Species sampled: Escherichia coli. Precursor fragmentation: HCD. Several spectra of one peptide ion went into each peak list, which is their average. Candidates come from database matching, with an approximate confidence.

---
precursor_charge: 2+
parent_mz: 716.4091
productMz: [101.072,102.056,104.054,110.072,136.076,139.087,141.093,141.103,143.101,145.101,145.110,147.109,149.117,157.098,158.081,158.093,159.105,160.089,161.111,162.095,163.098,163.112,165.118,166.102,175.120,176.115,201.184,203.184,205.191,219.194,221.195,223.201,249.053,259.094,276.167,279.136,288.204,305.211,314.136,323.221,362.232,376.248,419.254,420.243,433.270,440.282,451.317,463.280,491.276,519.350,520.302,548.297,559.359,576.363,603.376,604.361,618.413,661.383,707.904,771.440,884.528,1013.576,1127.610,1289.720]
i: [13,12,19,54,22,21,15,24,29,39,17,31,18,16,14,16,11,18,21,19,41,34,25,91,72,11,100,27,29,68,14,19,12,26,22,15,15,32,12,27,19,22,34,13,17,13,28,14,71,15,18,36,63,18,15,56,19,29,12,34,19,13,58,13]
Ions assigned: 175.120 y1, 288.204 y2, 559.359 y5, 771.440 y7, 884.528 y8, 1013.576 y9, 419.254 b1, 548.297 b2, 661.383 b3, 158.093 y1-17, 1127.610 b8-17, 520.302 a2, 707.904 precursor-17(2+), 314.136 internal-PDT, 102.056 imm. E, 305.211 whole tag
Leading candidate: [+304.2054]-NELPDTLGLR
Match confidence: almost certain, 99%
PTMs: an iTRAQ 8-plex tag on the N-terminus
Elemental formula: C55[13C]7H106N17[15N]O20
Theoretical neutral mass: 1430.8036 Da
Share of listed intensity explained: 27%
Bonds covered: 6 of 9
Protein: Hexitol phosphatase B (hxpB, P77247)
Location: 44-53
Residues whose order the peaks leave open: P4-D5, T6-G8